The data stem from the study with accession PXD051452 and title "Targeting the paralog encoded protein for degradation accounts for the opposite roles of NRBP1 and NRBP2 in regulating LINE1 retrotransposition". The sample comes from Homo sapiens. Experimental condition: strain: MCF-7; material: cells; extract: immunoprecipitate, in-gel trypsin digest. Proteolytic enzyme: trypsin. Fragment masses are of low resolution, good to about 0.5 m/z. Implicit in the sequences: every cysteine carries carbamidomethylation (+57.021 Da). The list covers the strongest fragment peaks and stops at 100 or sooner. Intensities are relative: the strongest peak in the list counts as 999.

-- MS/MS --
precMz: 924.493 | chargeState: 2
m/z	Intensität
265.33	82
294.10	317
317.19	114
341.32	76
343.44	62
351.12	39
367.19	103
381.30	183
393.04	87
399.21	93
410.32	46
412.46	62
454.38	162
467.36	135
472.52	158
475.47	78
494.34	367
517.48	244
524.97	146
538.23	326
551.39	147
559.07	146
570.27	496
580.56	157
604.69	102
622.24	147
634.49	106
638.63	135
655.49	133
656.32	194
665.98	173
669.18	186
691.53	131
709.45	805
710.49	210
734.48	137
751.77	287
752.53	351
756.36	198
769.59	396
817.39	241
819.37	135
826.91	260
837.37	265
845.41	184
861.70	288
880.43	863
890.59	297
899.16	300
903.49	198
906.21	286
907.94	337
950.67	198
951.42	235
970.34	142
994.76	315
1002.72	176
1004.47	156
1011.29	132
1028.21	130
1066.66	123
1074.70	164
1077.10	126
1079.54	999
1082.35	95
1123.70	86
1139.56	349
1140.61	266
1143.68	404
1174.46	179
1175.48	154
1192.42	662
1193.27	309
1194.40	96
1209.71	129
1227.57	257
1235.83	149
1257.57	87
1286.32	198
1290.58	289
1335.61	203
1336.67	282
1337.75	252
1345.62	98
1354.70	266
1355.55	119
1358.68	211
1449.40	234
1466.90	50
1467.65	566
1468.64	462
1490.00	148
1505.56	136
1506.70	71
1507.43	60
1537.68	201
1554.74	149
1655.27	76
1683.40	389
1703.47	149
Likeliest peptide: TLQGLE[+14.0157]IELQSQLSM[+15.9949]K
Conf.: 0.80
Other candidates: TIQGLE[+14.0157]IELQSQLSM[+15.9949]K, probability 0.10
Leucine and isoleucine cannot be told apart here.
Precursor neutral mass: 1846.971 Da
Labelled peaks (best match):
- 294.10: y2
- 343.44: b3
- 381.30: y3
- 494.34: y4
- 622.24: y5
- 656.32: b6
- 709.45: y6
- 710.49: y6 isotope
- 752.53: b7-NH3
- 769.59: b7
- 817.39: y14++
- 819.37: y7-H2O
- 837.37: y7
- 880.43: b8-H2O
- 950.67: y8
- 1079.54: y9
- 1139.56: b10
- 1140.61: b10 isotope
- 1192.42: y10
- 1193.27: y10 isotope
- 1209.71: b11-NH3
- 1335.61: y11
- 1336.67: b12-H2O
- 1337.75: b12-H2O isotope
- 1354.70: b12
- 1355.55: b12 isotope
- 1467.65: b13
- 1468.64: b13 isotope
- 1554.74: b14